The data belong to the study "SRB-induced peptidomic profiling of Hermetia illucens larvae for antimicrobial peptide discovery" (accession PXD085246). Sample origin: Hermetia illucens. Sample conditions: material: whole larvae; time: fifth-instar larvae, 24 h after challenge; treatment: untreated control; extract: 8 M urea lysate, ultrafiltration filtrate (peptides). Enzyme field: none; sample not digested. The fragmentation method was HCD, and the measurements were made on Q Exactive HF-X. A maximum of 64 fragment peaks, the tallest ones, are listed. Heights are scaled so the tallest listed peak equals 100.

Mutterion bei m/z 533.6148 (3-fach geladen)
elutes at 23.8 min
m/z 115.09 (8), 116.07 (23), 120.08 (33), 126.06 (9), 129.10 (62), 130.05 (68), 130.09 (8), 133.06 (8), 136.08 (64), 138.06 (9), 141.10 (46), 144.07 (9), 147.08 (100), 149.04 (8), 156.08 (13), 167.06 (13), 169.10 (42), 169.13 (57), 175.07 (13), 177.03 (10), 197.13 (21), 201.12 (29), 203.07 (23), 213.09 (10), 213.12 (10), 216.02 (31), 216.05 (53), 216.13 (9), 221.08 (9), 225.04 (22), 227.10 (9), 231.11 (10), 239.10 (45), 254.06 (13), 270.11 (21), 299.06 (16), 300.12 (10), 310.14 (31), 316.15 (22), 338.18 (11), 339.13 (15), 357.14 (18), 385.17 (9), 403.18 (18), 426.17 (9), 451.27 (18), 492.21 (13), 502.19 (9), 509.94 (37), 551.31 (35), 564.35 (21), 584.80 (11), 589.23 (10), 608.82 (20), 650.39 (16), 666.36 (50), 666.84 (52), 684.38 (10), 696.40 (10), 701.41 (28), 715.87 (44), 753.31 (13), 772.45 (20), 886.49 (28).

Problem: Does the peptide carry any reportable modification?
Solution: No modification to report.

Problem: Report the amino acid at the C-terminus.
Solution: It is tyrosine (Y).

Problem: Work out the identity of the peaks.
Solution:
136.08 imm. Y
141.10 a(2)
715.87 y(12)++
169.10 b(2)
509.94 y(13)+++
551.31 y(9)++
701.41 y(5)
886.49 y(7)
564.35 y(4)
608.82 y(10)++
772.45 y(6)
451.27 y(3)
338.18 y(2)
684.38 y(5)-NH3

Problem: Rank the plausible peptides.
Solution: APVDDSKNAHIIRY, 99%